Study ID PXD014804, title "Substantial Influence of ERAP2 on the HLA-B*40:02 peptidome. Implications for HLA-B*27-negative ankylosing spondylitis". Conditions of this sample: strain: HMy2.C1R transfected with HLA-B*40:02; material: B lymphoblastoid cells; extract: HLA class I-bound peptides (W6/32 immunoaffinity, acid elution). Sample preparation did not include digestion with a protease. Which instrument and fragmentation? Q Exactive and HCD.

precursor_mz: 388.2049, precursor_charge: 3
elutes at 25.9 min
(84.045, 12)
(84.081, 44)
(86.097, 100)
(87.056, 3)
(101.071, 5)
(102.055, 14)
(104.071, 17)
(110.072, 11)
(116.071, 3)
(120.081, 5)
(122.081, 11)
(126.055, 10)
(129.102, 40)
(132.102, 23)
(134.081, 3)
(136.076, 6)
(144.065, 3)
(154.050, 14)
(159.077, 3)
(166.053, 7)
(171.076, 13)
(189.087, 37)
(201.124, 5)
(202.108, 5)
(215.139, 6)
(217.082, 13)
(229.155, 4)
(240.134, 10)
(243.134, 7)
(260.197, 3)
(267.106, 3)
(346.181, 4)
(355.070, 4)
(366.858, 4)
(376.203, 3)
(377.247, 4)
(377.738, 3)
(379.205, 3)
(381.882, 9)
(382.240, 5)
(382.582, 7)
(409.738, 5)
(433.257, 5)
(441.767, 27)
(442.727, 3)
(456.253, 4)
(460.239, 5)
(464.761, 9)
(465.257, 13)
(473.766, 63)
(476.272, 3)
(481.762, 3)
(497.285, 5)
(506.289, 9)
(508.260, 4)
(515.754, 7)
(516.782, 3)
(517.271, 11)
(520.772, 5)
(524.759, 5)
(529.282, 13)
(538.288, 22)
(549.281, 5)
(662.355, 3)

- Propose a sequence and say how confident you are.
  SEQRINRIM(ox)
Chance of being right: 99%
Also possible: none

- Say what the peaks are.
  166.053 -> y1, 549.281 -> y4, 409.738 -> y6++, 473.766 -> y7++, 538.288 -> y8++, 217.082 -> b2, 215.139 -> y2-CH4SO, 377.738 -> y6-CH4SO++, 441.767 -> y7-CH4SO++, 465.257 -> y7-NH3++, 506.289 -> y8-CH4SO++, 529.282 -> y8-H2O++, 189.087 -> a2, 84.045 -> Imm-E-H2O, 86.097 -> Imm-L/I, 87.056 -> Imm-N, 101.071 -> Imm-Q, 102.055 -> Imm-E

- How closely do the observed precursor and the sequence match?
  Theoretical m/z 388.2048; mass error +0.4 ppm.

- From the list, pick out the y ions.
  y1, y4, y6, y7 and y8.